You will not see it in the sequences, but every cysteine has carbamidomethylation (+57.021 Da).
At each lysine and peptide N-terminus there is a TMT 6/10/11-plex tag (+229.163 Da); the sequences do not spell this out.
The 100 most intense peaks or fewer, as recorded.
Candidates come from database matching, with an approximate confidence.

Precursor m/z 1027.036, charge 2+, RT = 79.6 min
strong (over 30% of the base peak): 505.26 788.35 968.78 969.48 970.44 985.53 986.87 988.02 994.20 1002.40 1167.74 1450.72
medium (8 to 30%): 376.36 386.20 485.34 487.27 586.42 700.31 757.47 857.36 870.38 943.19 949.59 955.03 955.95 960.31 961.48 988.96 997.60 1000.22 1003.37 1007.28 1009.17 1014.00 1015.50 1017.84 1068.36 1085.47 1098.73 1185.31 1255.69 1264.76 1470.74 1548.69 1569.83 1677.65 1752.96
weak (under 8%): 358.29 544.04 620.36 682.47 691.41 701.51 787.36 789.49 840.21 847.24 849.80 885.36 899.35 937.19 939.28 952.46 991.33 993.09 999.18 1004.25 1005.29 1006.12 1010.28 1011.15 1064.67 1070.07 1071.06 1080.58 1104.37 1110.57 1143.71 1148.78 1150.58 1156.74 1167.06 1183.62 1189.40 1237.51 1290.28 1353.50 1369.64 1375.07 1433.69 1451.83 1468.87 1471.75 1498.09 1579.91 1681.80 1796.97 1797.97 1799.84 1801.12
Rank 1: GVVTNGLDLS(ph)PADEK
Estimated confidence: 99%
Other possibilities: nothing close
PTMs: phosphorylation on S10
Elemental formula: C80[13C]8H148N19[15N]2O32P
Share of listed intensity explained: 50%
Cleavages seen: 13 of 14
Source protein: Neurofilament medium polypeptide (NEFM, P07197)
Protein positions: 828-842
Organism: Homo sapiens
Observed mass: 2052.057 Da
Stretches of unproven order: G1-V2
Assignments:
376.36	y1 +K
505.26	y2 +E
620.36	y3 +D
691.41	y4 +A
788.35	y5 +P
1068.36	y7 +LS(ph)
1183.62	y8 +D
1353.50	y10 +GL
386.20	b2 +GV
485.34	b3 +V
586.42	b4 +T
700.31	b5 +N
757.47	b6 +G
870.38	b7 +L
985.53	b8 +D
1098.73	b9 +L
1433.69	b12 +S(ph)PA
1548.69	b13 +D
1677.65	b14 +E
487.27	y2-H2O
857.36	y6-H3PO4
1085.47	y8-H3PO4
1255.69	y10-H3PO4
1369.64	y11-H3PO4
1470.74	y12-H3PO4
1569.83	y13-H3PO4
682.47	b5-H2O
1080.58	b9-H2O
1167.74	b10-H3PO4
1264.76	b11-H3PO4
1450.72	b13-H3PO4
1579.91	b14-H3PO4
1017.84	parent-H2O^2+
701.51	b5 13C
789.49	y5 13C
1451.83	b13-H3PO4 13C
1471.75	y12-H3PO4 13C

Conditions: Organism(s): Homo sapiens. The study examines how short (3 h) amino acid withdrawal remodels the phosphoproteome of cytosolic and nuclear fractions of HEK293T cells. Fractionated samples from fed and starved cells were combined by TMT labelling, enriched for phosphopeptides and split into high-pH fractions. Sample details: strain: HEK293T; material: cells; extract: phosphopeptide enrichment (Fe-NTA); fraction: 5. Cleaved with trypsin. Note that the data were acquired on Orbitrap Fusion Lumos with CID fragmentation. The fragment scans are low resolution (about ±0.5 m/z).